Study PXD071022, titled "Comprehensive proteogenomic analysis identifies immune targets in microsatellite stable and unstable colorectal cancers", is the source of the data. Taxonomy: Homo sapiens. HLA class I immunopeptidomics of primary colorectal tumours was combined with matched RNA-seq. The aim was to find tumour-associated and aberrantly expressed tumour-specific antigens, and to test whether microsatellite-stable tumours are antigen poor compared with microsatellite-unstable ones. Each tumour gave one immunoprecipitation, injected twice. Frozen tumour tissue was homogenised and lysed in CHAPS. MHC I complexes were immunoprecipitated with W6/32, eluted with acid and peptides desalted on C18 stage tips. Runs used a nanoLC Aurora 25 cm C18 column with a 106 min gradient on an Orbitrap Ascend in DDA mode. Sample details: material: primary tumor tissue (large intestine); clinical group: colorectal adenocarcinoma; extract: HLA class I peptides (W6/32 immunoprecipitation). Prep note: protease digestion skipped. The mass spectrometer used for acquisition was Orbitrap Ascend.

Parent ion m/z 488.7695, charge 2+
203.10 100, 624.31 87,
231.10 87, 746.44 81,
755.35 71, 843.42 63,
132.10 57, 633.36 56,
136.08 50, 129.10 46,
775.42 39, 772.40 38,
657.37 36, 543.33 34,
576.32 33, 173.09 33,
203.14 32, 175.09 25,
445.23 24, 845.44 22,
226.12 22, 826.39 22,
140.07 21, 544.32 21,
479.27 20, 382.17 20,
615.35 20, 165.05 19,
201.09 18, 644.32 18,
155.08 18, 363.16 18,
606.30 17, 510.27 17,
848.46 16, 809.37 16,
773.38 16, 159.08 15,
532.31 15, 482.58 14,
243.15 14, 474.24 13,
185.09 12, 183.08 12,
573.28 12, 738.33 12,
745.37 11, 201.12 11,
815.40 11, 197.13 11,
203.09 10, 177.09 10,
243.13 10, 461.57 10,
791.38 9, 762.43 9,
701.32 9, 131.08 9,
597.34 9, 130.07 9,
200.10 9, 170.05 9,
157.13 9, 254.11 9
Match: TEITNKSAL
Certainty: firm, 99%
Modified residues: none
Formula: C41H73N11O16
Monoisotopic mass: 975.5237 Da
Bonds covered: 5 of 8
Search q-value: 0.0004
Protein match: N-alpha-acetyltransferase 30 (NAA30, Q147X3)
Protein positions: 322-330
Matched peaks:
m/z 132.10: y1
m/z 201.12: y4-NH3²⁺
m/z 203.10: a2
m/z 203.14: y2
m/z 231.10: b2
m/z 445.23: b4
m/z 532.31: y5
m/z 615.35: y6-H2O
m/z 633.36: y6
m/z 746.44: y7
m/z 845.44: b8